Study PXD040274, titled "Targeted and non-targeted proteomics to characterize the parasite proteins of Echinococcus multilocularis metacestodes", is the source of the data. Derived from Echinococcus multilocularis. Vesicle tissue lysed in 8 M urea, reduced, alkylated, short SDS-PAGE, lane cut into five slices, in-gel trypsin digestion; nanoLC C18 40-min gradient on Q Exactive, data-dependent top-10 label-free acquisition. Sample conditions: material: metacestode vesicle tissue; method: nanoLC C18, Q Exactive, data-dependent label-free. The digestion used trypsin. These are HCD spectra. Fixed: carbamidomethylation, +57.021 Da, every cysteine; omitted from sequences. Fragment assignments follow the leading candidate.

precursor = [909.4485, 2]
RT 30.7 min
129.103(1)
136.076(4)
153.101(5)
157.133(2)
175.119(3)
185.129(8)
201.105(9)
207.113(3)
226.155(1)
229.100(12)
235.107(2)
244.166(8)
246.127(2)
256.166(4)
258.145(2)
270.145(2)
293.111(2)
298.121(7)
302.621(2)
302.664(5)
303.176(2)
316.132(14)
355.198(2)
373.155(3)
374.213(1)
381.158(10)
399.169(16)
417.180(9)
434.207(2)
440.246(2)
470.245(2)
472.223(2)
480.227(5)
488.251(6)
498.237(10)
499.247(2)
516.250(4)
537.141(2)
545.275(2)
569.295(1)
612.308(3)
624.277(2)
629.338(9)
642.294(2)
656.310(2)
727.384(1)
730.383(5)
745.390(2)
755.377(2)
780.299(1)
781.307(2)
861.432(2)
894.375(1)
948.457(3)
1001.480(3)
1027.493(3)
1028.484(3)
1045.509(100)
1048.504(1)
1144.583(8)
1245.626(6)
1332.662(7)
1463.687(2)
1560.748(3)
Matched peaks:
y10	1045.51
internal PMS	316.13
internal PM	229.10
internal PM-CO	201.11
y6	629.34
internal PMST	417.18
y11	1144.58
internal PMS-H2O	298.12
y13	1332.66
y12	1245.63
y7	730.38
internal PMSTV	516.25
y15	1560.75
y10-H2O	1027.49
y6-NH3	612.31
y1	175.12
y10-NH3	1028.48
y9	948.46
y14	1463.69
b7-H2O	656.31
y8	861.43
b8-H2O	755.38
b3	258.15
y2	303.18
b4	355.20
y3	374.21
Candidate: SGIPMSTVPSMTPGTAQR
Probability correct: 99%
Monoisotopic mass: 1816.8812 Da
Error: +0.7 ppm
Intensity explained: 63%
Bond coverage: 13 of 17
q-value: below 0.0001
Source protein: Dynein light chain type 1 2 (EmuJ_000967000, A0A068YI72)
Location: 325-342
Taxon: Echinococcus multilocularis
Residues whose order the peaks leave open: S1-I3, P13-T15